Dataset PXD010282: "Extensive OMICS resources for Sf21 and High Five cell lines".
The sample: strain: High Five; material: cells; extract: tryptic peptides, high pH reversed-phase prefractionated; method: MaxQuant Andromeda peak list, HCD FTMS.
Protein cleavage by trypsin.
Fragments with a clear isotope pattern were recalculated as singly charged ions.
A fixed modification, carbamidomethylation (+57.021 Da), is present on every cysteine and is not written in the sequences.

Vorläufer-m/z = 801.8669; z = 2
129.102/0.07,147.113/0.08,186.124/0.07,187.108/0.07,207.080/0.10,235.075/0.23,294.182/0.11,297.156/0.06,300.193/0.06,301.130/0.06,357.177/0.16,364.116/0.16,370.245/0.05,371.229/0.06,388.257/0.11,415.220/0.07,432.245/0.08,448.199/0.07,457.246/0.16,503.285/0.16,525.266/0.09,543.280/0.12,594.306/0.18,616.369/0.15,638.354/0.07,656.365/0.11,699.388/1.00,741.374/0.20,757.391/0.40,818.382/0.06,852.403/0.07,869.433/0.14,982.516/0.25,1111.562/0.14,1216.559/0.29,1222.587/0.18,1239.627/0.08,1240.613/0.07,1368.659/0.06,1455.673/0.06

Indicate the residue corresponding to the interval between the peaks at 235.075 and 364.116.
Between the peaks lies a gap of 129.041, matching glutamate (E), for which the residue mass is 129.043.

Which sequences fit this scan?
- M[Oxidation]SEQELQFHYFK (confidence 0.99)

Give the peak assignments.
147.113 is y1, 294.182 is y2, 457.246 is y3, 594.306 is y4, 741.374 is y5, 869.433 is y6, 982.516 is y7, 1111.562 is y8, 1239.627 is y9, 1368.659 is y10, 235.075 is b2, 364.116 is b3, 129.102 is y1-H2O, 852.403 is y6-NH3, 1222.587 is y9-NH3, 207.080 is a2, 448.199 is internal FHY

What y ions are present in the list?
y1, y2, y3, y4, y5, y6, y7, y8, y9 and y10.